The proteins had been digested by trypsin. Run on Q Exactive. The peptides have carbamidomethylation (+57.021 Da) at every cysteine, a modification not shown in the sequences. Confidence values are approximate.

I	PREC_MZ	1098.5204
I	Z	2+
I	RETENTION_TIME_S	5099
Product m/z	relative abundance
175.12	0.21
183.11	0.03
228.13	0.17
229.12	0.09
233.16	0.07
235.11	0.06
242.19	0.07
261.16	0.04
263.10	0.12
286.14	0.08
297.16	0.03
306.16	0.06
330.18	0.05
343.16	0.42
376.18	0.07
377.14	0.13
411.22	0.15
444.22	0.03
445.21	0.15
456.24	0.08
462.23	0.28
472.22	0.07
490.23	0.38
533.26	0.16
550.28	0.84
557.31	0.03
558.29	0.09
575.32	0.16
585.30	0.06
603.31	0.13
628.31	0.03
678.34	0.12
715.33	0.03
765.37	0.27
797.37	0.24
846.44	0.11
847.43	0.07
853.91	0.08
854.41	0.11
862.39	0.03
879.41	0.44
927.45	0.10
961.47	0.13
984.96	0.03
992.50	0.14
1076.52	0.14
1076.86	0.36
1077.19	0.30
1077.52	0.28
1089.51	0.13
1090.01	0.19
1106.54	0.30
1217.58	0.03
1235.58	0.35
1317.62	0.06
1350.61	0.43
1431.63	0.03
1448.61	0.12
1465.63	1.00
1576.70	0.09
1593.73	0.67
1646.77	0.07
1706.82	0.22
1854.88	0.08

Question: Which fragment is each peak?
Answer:
175.12: y(1) +R
306.16: y(2) +M
550.28: y(4) +PF
678.34: y(5) +Q
765.37: y(6) +S
879.41: y(7) +N
992.50: y(8) +I
1106.54: y(9) +N
1235.58: y(10) +E
1350.61: y(11) +D
1465.63: y(12) +D
1593.73: y(13) +K
797.37: y(13)^2
1706.82: y(14) +L
853.91: y(14)^2
927.45: y(15)^2 +F
984.96: y(16)^2 +D
228.13: b(3) +GGL
343.16: b(4) +D
490.23: b(5) +F
603.31: b(6) +L
846.44: b(8) +KD
961.47: b(9) +D
1317.62: b(12) +ENI
1646.77: b(15) +NSQ
533.26: y(4)-NH3
862.39: y(7)-NH3
1217.58: y(10)-H2O
1448.61: y(12)-NH3
1576.70: y(13)-NH3
472.22: b(5)-H2O
585.30: b(6)-H2O
462.23: a(5)
575.32: a(6)
1089.51: precursor-H2O^2
1090.01: precursor-NH3^2
229.12: internal LD
233.16: internal FL-CO
235.11: internal DF-CO
242.19: internal LK
261.16: internal FL
263.10: internal DF
286.14: internal GLD
376.18: internal LDF
854.41: y(14)^2 iso1

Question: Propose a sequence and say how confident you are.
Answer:
1. GGLDFLKDDENINSQPFMR 99%

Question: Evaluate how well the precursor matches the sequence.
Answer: Computed m/z 1098.5231, giving -2.5 ppm error.

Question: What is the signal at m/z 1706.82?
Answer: Peak m/z 1706.82 -> y(14): the last 14 residues (LKDDENINSQPFMR), charge 1+.

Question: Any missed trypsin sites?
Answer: The sequence shows 1: after K7.